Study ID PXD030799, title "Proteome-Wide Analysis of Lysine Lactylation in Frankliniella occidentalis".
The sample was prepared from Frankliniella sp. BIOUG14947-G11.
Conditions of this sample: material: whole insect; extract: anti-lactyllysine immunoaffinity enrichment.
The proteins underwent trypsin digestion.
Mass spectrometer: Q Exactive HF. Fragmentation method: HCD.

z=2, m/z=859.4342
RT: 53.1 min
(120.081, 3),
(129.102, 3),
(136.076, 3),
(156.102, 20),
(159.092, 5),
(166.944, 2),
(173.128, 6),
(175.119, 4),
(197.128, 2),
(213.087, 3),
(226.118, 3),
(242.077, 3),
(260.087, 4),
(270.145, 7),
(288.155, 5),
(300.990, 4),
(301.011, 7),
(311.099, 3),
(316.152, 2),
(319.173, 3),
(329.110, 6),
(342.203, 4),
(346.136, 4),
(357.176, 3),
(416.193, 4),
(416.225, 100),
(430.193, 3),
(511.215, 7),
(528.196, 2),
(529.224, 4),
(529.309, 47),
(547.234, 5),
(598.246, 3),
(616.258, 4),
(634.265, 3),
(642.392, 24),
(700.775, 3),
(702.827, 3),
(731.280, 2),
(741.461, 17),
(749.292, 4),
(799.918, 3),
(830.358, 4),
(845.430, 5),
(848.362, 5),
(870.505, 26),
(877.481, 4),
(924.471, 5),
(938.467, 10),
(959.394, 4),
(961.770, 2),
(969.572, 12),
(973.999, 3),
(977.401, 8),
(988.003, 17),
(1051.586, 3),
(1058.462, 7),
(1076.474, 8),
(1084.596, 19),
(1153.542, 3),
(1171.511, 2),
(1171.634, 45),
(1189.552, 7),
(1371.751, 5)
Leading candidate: DGSSK[Lactyl]SDVEVILPSGR
Assignment confidence: 90%
Monoisotopic mass: 1716.8530 Da; Mass error: +0.5 ppm; Intensity explained: 71%; Backbone bonds with an ion: 12 of 15; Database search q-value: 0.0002; Protein match: Apolipophorins (LOC113210405, A0A9C6UD72); Location: 1538-1553; Observed mass: 1716.854 Da; Stretches of unproven order: D1-S3, S14-G15
Identified fragments:
  175.119 y1
  319.173 y3
  416.225 y4
  529.309 y5
  642.392 y6
  741.461 y7
  870.505 y8
  969.572 y9
  1084.596 y10
  1171.634 y11
  1371.751 y12
  260.087 b3
  547.234 b5
  634.265 b6
  749.292 b7
  848.362 b8
  977.401 b9
  1076.474 b10
  1189.552 b11
  242.077 b3-H2O
  329.110 b4-H2O
  529.224 b5-H2O
  616.258 b6-H2O
  731.280 b7-H2O
  830.358 b8-H2O
  959.394 b9-H2O
  1058.462 b10-H2O
  270.145 internal SK[Lactyl]-H2O
  288.155 internal SK[Lactyl]
  342.203 internal EVI